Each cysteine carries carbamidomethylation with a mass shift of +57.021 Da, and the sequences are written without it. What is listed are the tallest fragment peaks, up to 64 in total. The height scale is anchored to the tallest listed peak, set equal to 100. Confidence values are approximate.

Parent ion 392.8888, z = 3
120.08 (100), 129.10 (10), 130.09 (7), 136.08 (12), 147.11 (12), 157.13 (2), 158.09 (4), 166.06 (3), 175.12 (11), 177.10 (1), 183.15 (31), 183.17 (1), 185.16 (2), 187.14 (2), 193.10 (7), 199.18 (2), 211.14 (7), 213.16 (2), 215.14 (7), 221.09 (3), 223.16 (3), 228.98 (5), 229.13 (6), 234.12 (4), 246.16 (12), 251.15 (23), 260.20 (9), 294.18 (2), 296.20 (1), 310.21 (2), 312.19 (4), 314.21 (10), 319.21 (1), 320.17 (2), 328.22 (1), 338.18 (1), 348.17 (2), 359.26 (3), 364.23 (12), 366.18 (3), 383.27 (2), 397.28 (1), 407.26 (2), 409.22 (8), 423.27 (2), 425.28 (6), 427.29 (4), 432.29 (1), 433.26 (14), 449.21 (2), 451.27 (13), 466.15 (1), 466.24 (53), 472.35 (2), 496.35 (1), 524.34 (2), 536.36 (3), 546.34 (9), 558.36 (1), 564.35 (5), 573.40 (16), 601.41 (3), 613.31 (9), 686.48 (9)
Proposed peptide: LHISLFGYAR
Estimated probability: 0.99
Molecular formula: C56H85N15O13
Bonds covered: 8 of 9
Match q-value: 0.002
Observed mass: 1175.645 Da
Residues whose order the peaks leave open: L1-H2
Annotation: 120.08: immonium F, 136.08: immonium Y, 158.09: y1-NH3, 175.12: y1, 193.10: int GY-CO, 221.09: int GY, 223.16: a2, 229.13: y2-NH3, 246.16: y2, 251.15: b2, 296.20: int ISL-H2O, 314.21: int ISL, 320.17: int HIS-H2O, 338.18: int HIS, 364.23: b3, 409.22: y3, 423.27: a4, 433.26: b4-H2O, 449.21: y4-NH3, 451.27: b4, 466.24: y4, 536.36: a5, 546.34: b5-H2O, 564.35: b5, 613.31: y5

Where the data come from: Cleavage enzyme: trypsin. Peptides were fragmented with HCD and the spectra were recorded on Orbitrap Exploris 480.